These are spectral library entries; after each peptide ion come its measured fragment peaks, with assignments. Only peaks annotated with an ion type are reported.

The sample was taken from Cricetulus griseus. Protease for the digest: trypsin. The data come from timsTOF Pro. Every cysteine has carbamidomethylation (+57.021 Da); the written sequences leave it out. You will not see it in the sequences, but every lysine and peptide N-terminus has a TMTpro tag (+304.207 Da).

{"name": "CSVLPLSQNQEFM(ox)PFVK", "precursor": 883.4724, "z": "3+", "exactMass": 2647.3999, "x": [120.081, 451.317, 471.277, 550.387, 623.342, 651.343, 668.335, 697.454, 764.427, 794.507, 877.540, 974.566, 1061.599, 1088.615, 1189.654, 1431.765, 1543.763], "I": [251, 150, 58, 142, 72, 303, 47, 138, 865, 1000, 66, 259, 114, 101, 42, 183, 42], "ann": ["immonium F", "y1", "y5²⁺", "y2", "a3", "b3", "internal PLSQNQ", "y3", "b4", "y4", "y5-CH4SO", "b6", "b7", "y6", "b8", "b10", "b11-NH3"]}
Assignment confidence: 99%

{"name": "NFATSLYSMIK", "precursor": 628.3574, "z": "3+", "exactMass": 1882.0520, "x": [120.081, 136.077, 305.215, 419.257, 451.320, 538.329, 564.403, 566.324, 637.360, 695.442, 720.397, 738.406, 782.475, 797.450, 807.428, 825.440, 920.512, 938.524], "I": [634, 1000, 83, 221, 318, 77, 245, 470, 309, 126, 252, 247, 238, 100, 460, 445, 67, 137], "ann": ["immonium F", "immonium Y", "intact tag", "b1", "y1", "a2", "y2", "b2", "b3", "y3", "b4-H2O", "b4", "y4", "a5", "b5-H2O", "b5", "b6-H2O", "b6"]}
Assignment confidence: 99%